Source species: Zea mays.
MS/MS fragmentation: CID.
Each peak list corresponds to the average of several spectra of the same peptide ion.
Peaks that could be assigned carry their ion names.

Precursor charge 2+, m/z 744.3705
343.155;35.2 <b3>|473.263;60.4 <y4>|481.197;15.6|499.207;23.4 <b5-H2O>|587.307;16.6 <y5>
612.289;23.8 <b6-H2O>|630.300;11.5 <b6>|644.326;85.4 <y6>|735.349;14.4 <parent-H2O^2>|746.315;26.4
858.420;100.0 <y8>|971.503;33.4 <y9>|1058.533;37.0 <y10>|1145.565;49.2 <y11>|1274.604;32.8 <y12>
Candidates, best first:
* NVESSIDVGNPQTK - 0.99
Modified residues: none; Matched intensity: 93%; Residues the ladder does not order: N1-V2, D7-V8, P11-K14